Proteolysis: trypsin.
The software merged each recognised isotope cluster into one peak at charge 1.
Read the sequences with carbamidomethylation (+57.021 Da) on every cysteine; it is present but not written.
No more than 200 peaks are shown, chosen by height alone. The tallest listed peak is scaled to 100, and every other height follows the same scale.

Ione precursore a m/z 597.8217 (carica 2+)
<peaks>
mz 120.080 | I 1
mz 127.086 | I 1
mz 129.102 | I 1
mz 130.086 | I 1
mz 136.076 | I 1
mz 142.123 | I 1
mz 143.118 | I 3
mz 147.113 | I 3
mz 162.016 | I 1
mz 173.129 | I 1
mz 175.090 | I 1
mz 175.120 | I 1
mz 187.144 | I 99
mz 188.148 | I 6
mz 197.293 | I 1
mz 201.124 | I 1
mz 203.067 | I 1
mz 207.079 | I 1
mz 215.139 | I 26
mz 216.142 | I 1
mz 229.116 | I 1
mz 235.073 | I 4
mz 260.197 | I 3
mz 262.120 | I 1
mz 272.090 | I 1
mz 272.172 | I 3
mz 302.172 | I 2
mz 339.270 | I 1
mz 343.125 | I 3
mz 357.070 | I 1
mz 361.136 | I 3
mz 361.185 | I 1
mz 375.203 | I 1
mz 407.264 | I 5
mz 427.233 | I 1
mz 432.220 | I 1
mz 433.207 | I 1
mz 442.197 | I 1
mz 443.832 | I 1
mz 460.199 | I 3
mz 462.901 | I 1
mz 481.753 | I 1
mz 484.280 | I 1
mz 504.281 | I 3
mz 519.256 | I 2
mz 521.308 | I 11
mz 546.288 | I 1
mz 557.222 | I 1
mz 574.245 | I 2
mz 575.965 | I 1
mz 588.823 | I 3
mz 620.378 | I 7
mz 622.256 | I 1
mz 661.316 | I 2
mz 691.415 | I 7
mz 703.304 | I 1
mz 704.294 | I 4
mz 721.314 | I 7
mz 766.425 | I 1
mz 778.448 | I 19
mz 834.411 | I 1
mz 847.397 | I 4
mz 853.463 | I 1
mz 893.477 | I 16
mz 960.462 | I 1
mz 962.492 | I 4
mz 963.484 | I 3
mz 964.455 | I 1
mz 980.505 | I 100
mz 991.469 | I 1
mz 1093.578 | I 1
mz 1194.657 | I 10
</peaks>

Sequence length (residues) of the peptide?
A total of 11 residues.

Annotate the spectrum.
147.113 (y1) | 260.197 (y2) | 407.264 (y3) | 521.308 (y4) | 620.378 (y5) | 691.415 (y6) | 778.448 (y7) | 893.477 (y8) | 980.505 (y9) | 1093.578 (y10) | 215.139 (b2) | 302.172 (b3) | 129.102 (y1-H2O) | 130.086 (y1-NH3) | 504.281 (y4-NH3) | 962.492 (y9-H2O) | 963.484 (y9-NH3) | 481.753 (y9-H2O 2+) | 187.144 (a2) | 588.823 (precursor-H2O 2+) | 173.129 (int. LS-CO) | 201.124 (int. LS) | 203.067 (int. SD) | 262.120 (int. NF) | 361.136 (int. SDSA) | 361.185 (int. VNF) | 375.203 (int. NFI) | 120.080 (imm. F) | 188.148 (a2 isotope) | 216.142 (b2 isotope)

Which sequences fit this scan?
TLSDSAVNFIK (almost certain, 99%)

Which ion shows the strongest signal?
For m/z 980.505, the assignment is y9: the last 9 residues (SDSAVNFIK), charge 1+.

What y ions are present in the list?
y1, y2, y3, y4, y5, y6, y7, y8, y9 and y10.

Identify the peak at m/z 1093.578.
The ion y10 accounts for m/z 1093.578: the last 10 residues (LSDSAVNFIK), charge 1+.